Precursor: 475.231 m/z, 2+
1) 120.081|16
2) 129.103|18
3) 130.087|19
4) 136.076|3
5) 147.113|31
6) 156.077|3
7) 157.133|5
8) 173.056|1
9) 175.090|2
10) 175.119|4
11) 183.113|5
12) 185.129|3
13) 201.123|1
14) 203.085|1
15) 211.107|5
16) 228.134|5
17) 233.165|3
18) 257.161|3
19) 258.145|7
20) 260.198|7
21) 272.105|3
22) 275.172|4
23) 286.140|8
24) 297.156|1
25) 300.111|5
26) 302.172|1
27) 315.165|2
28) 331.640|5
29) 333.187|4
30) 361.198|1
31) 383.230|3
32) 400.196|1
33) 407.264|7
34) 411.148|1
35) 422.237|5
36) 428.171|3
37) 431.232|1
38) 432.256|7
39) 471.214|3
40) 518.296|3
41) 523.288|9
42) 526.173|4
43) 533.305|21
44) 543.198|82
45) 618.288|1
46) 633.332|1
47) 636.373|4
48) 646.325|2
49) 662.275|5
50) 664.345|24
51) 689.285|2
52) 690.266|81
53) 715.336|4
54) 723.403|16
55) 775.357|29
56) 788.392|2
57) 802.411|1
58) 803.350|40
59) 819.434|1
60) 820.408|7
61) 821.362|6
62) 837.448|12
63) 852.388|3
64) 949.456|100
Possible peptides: {"C[Pyro-carbamidomethyl]RQDFLK": 0.75, "anything else": 0.25}
Neutral mass: 948.447 Da
Ion assignments:
120.081,Imm-F
129.103,y1-H2O
130.087,y1-NH3
147.113,y1
260.198,y2
272.105,b4++
300.111,b2
400.196,int RQD
407.264,y3
411.148,b3-NH3
428.171,b3
526.173,b4-NH3
543.198,b4
662.275,a5
690.266,b5
775.357,a6
803.350,b6
949.456,parent

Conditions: Organisms in this study: Spodoptera frugiperda and Trichoplusia ni. Conditions of this sample: strain: High Five; material: cells; extract: tryptic peptides, high pH reversed-phase prefractionated; method: MaxQuant Andromeda peak list, HCD FTMS. For digestion, trypsin was used. Peaks come from MaxQuant's processed lists, in which most multiply charged fragments are given as 1+.